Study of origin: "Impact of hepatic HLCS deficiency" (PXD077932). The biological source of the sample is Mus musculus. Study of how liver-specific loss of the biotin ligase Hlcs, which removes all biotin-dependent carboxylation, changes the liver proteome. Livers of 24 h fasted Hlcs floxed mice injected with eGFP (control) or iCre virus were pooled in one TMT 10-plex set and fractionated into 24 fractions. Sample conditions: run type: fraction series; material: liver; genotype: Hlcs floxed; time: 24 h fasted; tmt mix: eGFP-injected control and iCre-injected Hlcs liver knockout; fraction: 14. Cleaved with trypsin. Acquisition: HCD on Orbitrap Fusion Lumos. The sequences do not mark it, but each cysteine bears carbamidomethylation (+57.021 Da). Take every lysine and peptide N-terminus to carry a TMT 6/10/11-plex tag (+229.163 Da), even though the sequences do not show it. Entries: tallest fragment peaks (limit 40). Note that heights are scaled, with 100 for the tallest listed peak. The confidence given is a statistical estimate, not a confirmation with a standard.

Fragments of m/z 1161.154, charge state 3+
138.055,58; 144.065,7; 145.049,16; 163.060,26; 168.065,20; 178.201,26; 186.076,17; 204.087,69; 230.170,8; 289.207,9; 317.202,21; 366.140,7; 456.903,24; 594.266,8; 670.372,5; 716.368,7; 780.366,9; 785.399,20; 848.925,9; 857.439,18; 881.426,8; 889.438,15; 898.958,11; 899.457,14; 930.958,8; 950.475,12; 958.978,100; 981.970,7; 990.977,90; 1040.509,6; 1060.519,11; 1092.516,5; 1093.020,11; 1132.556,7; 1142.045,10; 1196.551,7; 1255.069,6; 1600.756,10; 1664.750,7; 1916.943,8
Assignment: SPGAQDN[Glycan:HexNAc2Hex8]VSVSQGM[Oxidation]R selected as M+1 (90%)
Formula: C132[13C]4H227N24[15N]O77S | Calculated monoisotopic mass: 3479.4441 Da | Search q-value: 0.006 | Protein: Alkylglycerol monooxygenase (Agmo, Q8BS35)
Fragment matches: 138.055 (ox HexNAc fragment), 144.065 (ox HexNAc fragment), 168.065 (ox HexNAc-2H2O), 186.076 (ox HexNAc-H2O), 204.087 (ox HexNAc), 230.170 (tag ion), 289.207 (a1), 317.202 (b1), 366.140 (ox HexHexNAc), 594.266 (y5), 670.372 (b5), 716.368 (y7-CH4SO), 780.366 (y7), 785.399 (b6), 881.426 (b7-H2O), 889.438 (Y0^2), 990.977 (Y1^2), 1092.516 (Y2^2), 1093.020 (Y2^2 M+1)